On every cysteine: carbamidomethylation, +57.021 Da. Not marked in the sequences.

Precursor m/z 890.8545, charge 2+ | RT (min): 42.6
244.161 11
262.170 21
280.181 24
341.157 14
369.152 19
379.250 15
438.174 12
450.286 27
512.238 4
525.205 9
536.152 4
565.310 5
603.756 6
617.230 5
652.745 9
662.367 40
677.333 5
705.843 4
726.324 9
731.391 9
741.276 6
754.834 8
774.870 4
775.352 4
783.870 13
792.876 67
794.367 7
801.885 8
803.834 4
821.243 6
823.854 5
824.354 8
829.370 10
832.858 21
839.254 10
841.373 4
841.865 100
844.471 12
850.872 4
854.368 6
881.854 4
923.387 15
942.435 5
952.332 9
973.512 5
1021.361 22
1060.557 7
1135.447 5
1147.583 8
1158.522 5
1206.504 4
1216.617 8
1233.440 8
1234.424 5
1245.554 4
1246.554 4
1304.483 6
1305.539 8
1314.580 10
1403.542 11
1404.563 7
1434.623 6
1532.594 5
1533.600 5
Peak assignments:
280.181 → y2
379.250 → y3
450.286 → y4
565.310 → y5
662.367 → y6
829.370 → y7
1158.522 → y10
1245.554 → y11
369.152 → b4
536.152 → b5
839.254 → b8
952.332 → b9
262.170 → y2-H2O
731.391 → y7-H3PO4
844.471 → y8-H3PO4
973.512 → y9-H3PO4
1060.557 → y10-H3PO4
1147.583 → y11-H3PO4
1314.580 → y12-H3PO4
726.324 → y13-H3PO4²⁺
754.834 → y14-H3PO4²⁺
438.174 → b5-H3PO4
525.205 → b6-H3PO4
741.276 → b8-H3PO4
821.243 → b8-H2O
854.368 → b9-H3PO4
1021.361 → b10-H3PO4
1233.440 → b12-H3PO4
617.230 → b12-H3PO4²⁺
1304.483 → b13-H3PO4
652.745 → b13-H3PO4²⁺
1403.542 → b14-H3PO4
1532.594 → b15-H3PO4
341.157 → a4
841.865 → precursor-H3PO4²⁺
881.854 → precursor-H2O²⁺
512.238 → PDAVE internal
1246.554 → y11 isotope
1533.600 → b15-H3PO4 isotope
Proposed peptide: SSGHS[Phospho]SSELS[Phospho]PDAVEK[Label:2H(4)]
Est. probability: 99%
Mods: phosphorylation on S5, phosphorylation on S10 and a SILAC label on K16 | Calculated monoisotopic mass: 1779.6903 Da | Precursor error: +2.3 ppm | Intensity explained: 68% | Bonds covered: 10 of 15 | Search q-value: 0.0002 | From protein: Serine/arginine repetitive matrix protein 2 (SRRM2, Q9UQ35) | Protein positions: 1378-1393 | Residues the ladder does not order: S1-H4, S7-E8, E15-K16

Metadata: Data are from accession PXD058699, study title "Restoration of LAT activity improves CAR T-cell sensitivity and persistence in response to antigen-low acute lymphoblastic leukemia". Organism of origin: Homo sapiens. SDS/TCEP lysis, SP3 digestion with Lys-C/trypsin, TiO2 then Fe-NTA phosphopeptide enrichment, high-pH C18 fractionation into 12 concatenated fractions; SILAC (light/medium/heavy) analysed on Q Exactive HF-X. Sample details: strain: Jurkat (CD22BBz CAR clone) co-incubated with NALM6; material: cells; time: 15 min co-incubation; extract: phosphopeptides (TiO2 and Fe-NTA enrichment); fraction: high pH fraction 6. The digestion used trypsin. MS/MS on Q Exactive HF-X, fragmentation by HCD.